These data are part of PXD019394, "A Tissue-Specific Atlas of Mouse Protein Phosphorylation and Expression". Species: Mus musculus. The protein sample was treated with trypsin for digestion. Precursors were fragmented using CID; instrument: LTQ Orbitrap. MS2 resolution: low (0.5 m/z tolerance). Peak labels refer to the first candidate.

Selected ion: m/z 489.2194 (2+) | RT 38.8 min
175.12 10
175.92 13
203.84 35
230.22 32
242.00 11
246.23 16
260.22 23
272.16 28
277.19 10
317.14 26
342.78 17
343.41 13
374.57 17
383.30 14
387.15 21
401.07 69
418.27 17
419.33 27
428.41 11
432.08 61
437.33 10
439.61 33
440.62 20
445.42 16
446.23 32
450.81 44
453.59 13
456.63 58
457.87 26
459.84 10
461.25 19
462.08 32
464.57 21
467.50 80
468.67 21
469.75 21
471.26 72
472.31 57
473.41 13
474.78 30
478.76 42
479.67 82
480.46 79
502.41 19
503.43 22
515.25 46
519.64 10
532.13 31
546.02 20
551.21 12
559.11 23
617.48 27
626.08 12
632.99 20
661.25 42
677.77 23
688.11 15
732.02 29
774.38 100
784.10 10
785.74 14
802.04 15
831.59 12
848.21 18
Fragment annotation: 175.12 is y1 | 432.08 is y3 | 474.78 is b4 | 546.02 is b5 | 732.02 is b6
Sequence: [Carbamyl]-AC[Carbamidomethyl]AEAWAR - 0.20 / GTSAEQDNR - 0.10
More than one sequence is compatible with the scan.